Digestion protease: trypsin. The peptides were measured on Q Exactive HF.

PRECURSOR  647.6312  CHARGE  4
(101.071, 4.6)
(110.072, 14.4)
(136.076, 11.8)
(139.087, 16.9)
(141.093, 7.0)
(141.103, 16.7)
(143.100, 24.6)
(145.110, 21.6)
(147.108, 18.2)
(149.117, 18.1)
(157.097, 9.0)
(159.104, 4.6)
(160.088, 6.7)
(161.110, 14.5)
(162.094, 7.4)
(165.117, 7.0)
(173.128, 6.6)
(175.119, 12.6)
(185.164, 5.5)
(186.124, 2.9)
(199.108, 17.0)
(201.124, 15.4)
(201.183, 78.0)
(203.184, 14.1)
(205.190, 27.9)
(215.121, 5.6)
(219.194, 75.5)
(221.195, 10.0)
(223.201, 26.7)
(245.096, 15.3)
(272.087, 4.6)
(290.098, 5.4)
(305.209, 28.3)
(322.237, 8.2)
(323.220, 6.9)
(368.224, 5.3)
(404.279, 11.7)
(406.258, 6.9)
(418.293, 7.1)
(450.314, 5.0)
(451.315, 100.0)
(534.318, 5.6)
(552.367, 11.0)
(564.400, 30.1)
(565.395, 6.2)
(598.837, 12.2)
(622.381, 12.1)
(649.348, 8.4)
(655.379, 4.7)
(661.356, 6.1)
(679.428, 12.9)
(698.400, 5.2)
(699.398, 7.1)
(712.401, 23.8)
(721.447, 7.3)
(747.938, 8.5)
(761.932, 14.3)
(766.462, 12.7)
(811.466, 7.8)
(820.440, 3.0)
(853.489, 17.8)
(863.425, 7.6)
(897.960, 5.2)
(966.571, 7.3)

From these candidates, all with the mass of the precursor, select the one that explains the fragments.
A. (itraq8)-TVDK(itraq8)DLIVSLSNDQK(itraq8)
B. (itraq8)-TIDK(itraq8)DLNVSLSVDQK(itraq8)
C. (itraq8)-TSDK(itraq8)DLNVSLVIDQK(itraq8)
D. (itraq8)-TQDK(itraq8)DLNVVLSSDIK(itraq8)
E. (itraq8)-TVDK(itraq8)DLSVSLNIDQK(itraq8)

Answer: D, (itraq8)-TQDK(itraq8)DLNVVLSSDIK(itraq8). Per candidate, the matched b and y ions number 2 for A, 2 for B, 2 for C, 14 for D and 2 for E.

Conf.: confident
Peak annotations:
- 451.315: y1
- 564.400: y2
- 679.428: y3
- 766.462: y4
- 853.489: y5
- 966.571: y6
- 406.258: b1
- 534.318: b2
- 649.348: b3
- 598.837: b5++
- 655.379: b6++
- 712.401: b7++
- 761.932: b8++
- 811.466: b9++
- 272.087: internal SSD-H2O
- 290.098: internal SSD
- 101.071: immonium Q
- 305.209: whole tag